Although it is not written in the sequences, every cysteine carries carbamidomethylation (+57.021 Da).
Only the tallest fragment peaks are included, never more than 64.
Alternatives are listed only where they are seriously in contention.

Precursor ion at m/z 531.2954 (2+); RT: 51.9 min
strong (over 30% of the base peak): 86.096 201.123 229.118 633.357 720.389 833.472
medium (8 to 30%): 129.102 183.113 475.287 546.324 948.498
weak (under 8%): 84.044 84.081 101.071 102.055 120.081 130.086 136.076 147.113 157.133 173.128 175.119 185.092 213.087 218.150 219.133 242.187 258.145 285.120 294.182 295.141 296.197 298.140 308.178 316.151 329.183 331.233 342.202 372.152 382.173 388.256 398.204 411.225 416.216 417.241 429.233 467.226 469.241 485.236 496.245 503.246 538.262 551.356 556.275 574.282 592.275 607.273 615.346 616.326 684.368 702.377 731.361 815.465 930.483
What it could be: {"LDISSASGLAK": "99%"}
Modifications: none
Chemical formula: C45H80N12O17
Theoretical neutral mass: 1060.5764 Da
Mass error: -0.2 ppm
Cleavages seen: 10 of 10
Taxon: Pisum sativum
Stretches of unproven order: none
Labelled peaks: imm(K-NH3) (84.08), imm(L/I) (86.10), y1-H2O (129.10), y1-NH3 (130.09), y1 (147.11), a2 (201.12), y2 (218.15), b2 (229.12), int. SGL (258.15), int. DIS-H2O (298.14), y7-H2O++ (308.18), int. DIS (316.15), int. ASGL (329.18), y3 (331.23), b3 (342.20), y4 (388.26), b4-H2O (411.23), y9++ (417.24), b4 (429.23), y5 (475.29), y6 (546.32), y7-H2O (615.35), y7-NH3 (616.33), y7 (633.36), y8-H2O (702.38), y8 (720.39), b8 (731.36), y9-H2O (815.47), y9 (833.47), y10-H2O (930.48), y10 (948.50)

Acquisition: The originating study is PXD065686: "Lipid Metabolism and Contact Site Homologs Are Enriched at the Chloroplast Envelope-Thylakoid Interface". The analysed material came from Lathyrus oleraceus. The sample: material: chloroplast membrane fraction; extract: sucrose gradient membrane fraction, in-gel tryptic digest. Digestion enzyme: trypsin. The data come from Orbitrap Eclipse.